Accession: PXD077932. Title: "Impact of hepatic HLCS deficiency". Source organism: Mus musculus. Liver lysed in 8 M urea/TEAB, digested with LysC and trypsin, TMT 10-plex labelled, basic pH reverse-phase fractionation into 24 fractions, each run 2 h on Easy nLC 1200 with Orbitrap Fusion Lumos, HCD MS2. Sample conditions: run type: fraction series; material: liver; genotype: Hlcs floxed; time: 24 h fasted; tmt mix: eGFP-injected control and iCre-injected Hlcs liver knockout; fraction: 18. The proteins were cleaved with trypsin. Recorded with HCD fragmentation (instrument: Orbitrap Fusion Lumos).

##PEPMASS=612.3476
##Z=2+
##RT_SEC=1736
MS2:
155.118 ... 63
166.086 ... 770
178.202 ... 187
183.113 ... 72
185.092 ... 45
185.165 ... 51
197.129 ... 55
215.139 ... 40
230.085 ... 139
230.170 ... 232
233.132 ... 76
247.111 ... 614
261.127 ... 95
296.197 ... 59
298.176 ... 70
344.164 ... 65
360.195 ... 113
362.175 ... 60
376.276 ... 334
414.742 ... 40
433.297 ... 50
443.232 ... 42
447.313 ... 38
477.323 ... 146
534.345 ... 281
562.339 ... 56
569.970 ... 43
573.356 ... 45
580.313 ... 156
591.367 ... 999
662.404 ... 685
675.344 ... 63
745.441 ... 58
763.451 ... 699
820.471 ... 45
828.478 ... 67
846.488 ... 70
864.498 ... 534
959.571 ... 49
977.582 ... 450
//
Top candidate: VM[Oxidation]LTTAGGTK[TMT6plex]
Estimated confidence: very high
Modified residues: oxidation on M2 and a TMT 6/10/11-plex tag on K10 | Monoisotopic mass: 1222.6794 Da | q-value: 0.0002 | Protein's organism: Mus musculus
Explained peaks:
183.113,b2-CH4SO
197.129,int LT-H2O
215.139,int LT
230.170,intact tag
233.132,int M[Oxidation]L-CO
247.111,b2
261.127,int M[Oxidation]L
296.197,b3-CH4SO
344.164,int M[Oxidation]LT-H2O
360.195,b3
362.175,int M[Oxidation]LT
376.276,y1
443.232,b4-H2O
477.323,y2
534.345,y3
573.356,y4-H2O
591.367,y4
662.404,y5
745.441,y6-H2O
763.451,y6
846.488,y7-H2O
864.498,y7
959.571,y8-H2O
977.582,y8